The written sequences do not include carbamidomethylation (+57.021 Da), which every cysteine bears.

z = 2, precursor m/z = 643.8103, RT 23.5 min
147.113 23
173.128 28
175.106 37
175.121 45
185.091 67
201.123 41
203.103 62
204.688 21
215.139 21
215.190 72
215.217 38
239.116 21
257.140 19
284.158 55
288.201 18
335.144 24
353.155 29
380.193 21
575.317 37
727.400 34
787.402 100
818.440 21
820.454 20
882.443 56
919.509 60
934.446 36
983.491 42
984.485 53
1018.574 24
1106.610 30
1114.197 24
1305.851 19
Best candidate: NTHFPDAETVR
Probability correct: 90%
Monoisotopic mass: 1285.6051 Da
Mass error: +0.7 ppm
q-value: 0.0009
Measured neutral mass: 1285.606 Da
Residues whose order the peaks leave open: N1-H3, P5-D6, A7-V10
Matched peaks: y1 +R 175.121 | y5 575.317 | y7 +PD 787.402 | y8 +F 934.446 | b3 +NTH 353.155 | b3-H2O 335.144

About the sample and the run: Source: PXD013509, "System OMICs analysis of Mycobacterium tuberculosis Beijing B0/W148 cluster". Derived from Mycobacterium tuberculosis. Sample details: material: cells; medium: Middlebrook 7H9 with OADC; extract: whole-cell lysate, in-gel trypsin digest. For digestion, trypsin was used. What were the spectra measured on? Q Exactive.